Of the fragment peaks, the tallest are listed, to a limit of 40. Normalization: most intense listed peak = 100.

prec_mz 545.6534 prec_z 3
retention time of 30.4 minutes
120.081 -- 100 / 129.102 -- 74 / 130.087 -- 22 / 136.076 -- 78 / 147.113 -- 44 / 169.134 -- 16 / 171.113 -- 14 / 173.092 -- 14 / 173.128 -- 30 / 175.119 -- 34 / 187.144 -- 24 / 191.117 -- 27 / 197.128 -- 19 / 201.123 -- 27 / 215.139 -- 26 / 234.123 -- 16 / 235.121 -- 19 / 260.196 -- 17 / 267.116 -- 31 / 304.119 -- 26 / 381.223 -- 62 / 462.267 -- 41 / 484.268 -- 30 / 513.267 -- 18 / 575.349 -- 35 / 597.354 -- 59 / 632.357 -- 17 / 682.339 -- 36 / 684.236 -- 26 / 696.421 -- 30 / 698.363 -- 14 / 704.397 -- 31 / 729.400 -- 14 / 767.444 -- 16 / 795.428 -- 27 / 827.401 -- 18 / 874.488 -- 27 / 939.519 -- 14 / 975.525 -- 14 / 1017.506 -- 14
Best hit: RVPMIVTASSLVPHK (prob. 0.90)
Modifications: none
Calculated mass: 1633.9338 Da
Backbone bonds with an ion: 6 of 14
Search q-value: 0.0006
Peak labels: 147.113 is y1 | 381.223 is y3 | 191.117 is y3++ | 767.444 is y7 | 939.519 is y9 | 484.268 is b4 | 597.354 is b5 | 696.421 is b6 | 129.102 is y1-H2O | 130.087 is y1-NH3 | 120.081 is b2-NH3++ | 234.123 is b4-NH3++
Probably co-isolated: AGHDMGDPFEISTVR (3+), giving 175.119 is y1 | 462.267 is y4 | 575.349 is y5 | 684.236 is b7 | 704.397 is y6

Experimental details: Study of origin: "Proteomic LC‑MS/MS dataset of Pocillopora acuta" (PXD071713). Origin (species): Pocillopora acuta. The sample: material: whole larvae (pool of 10); time: stage 4 settler. Protease used: trypsin. Fragmentation: HCD; instrument: Q Exactive HF.